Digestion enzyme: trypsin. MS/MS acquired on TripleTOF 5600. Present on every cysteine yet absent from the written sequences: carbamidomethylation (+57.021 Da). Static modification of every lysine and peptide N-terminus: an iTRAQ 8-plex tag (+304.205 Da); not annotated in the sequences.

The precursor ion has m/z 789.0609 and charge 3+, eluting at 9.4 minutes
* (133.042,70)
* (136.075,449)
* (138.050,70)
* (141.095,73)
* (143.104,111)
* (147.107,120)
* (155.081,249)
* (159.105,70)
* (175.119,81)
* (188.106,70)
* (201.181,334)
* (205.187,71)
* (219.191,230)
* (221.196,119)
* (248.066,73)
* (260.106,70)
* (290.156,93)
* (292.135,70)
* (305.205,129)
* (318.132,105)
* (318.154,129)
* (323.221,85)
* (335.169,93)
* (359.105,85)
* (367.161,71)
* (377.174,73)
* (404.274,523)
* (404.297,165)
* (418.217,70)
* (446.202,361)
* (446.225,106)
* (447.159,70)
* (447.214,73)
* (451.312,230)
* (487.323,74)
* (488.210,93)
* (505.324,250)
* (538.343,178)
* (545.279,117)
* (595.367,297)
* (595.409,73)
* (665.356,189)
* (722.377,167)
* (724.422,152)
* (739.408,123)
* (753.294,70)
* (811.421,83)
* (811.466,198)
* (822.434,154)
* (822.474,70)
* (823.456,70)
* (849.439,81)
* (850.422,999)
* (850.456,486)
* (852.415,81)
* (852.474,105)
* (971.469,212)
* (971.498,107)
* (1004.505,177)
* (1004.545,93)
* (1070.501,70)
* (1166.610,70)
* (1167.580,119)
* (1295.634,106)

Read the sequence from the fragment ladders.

The precursor at m/z 789.0609 with charge 3+ has a neutral mass of 2364.161 Da.

The y-ion series, read from the C-terminus, with a start of 19.018 (water plus a proton):
y1 451.312: +432.294 = K(+304.21)
y2 538.343: +87.031 = S
y3 595.367: +57.024 = G
y4 724.422: +129.055 = E
y6 971.469: +247.047 = a mass that would fit C(+57.02) + S
From the final y ion to the full peptide (MH+): 1393.70 = a stretch that the mass alone does not identify

b series | from N-terminus | start H+ (1.007):
b1 404.274: +403.267 = V with the terminal +304.21
b2 505.324: +101.050 = T
b3 665.356: +160.032 = C(+57.02)
b4 722.377: +57.021 = G
b5 850.456: +128.079 = Q
b(n) 1167.580: +317.124 = a mass that would fit M + W
b(n) 1295.634: +128.054 = Q

Given the precursor mass, the b ion at 1295.634 and the y ion at 971.469 break bonds that are 99.07 apart: V

That gives VTCGQ<317.124>QV<247.047>EGSK; these steps do not settle the rest.

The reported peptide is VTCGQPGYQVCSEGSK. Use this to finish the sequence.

317.124 Da is PGY, whose residues add up to 317.138.
247.047 Da is C[+57.0215]S, whose residues add up to 247.063.
Calculated mass 2364.166 Da; observed 2364.161 Da.

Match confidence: very strong
Annotated peaks:
| m/z | ion |
|---|---|
| 133.042 | immonium C(cam) |
| 136.075 | immonium Y |
| 404.274 | b1+ |
| 446.202 | internal QPGY |
| 447.159 | internal TCGQ |
| 451.312 | y1+ |
| 487.323 | b2-H2O+ |
| 505.324 | b2+ |
| 538.343 | y2+ |
| 595.367 | y3+ |
| 665.356 | b3+ |
| 722.377 | b4+ |
| 724.422 | y4+ |
| 822.434 | a5+ |
| 850.456 | b5+ |
| 971.469 | y6+ |
| 1004.505 | b7+ |
| 1167.580 | b8+ |
| 1295.634 | b9+ |